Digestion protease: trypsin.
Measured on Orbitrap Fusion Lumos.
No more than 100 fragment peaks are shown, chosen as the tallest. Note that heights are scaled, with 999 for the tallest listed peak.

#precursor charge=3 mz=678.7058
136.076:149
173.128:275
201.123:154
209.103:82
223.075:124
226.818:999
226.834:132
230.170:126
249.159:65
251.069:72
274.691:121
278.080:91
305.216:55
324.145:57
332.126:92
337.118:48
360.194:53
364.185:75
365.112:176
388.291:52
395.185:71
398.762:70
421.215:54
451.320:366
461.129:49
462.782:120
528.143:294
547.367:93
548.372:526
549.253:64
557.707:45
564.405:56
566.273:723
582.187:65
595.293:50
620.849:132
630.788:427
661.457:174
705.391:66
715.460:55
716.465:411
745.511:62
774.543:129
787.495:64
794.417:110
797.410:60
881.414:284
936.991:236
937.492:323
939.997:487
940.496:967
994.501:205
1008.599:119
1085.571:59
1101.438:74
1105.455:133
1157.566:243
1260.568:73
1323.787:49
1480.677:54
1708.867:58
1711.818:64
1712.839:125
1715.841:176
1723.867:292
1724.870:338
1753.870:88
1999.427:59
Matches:
1) [+304.2071]-SSSVETMPDLPLK[+304.2071], carrying a sodium ion in place of a proton (+21.982 Da) at an undetermined site (0.40)
2) anything else (0.60)
Measured neutral mass: 2033.096 Da
Annotated peaks:
451.32: y1
564.41: y2
661.46: y3
774.54: y4
1008.60: y6
620.85: y8++
794.42: b5
1260.57: b9
305.22: whole tag